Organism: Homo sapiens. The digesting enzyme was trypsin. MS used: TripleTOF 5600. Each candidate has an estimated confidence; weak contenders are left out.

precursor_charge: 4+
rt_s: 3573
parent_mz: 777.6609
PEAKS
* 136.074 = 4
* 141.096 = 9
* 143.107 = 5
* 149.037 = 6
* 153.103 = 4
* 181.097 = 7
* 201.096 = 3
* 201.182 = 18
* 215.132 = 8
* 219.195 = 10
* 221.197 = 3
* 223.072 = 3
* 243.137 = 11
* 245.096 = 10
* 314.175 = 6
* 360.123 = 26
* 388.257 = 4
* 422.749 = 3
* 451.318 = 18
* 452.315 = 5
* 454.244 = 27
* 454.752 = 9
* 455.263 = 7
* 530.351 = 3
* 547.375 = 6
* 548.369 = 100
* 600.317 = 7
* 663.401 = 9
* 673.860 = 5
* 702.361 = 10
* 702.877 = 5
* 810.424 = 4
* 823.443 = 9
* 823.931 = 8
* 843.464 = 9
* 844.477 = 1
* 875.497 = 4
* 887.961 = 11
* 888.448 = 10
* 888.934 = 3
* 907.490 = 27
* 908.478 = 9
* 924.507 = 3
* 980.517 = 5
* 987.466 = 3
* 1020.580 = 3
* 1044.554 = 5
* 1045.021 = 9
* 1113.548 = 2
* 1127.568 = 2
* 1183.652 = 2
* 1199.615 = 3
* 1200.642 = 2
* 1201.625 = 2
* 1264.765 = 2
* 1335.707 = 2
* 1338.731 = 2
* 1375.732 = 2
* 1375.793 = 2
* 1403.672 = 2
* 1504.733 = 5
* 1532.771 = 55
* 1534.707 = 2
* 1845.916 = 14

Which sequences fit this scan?
[iTRAQ8plex]-IREYFGEFGEIEAIELPM[Oxidation]DPK[iTRAQ8plex]
Est. probability: 99%

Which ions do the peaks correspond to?
mz,ion
451.318,y1
548.369,y2
663.401,y3
810.424,y4
907.490,y5
454.244,y5^2
1020.580,y6
1199.615,b7
600.317,b7^2
673.860,b8^2
702.361,b9^2
1532.771,b10
823.443,b11^2
887.961,b12^2
1845.916,b13
245.096,internal PM[Oxidation]
360.123,internal PM[Oxidation]D
136.074,immonium Y

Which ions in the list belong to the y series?
y1, y2, y3, y4, y5 and y6.

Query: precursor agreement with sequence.
Computed m/z 777.6609, giving 0.0 ppm error.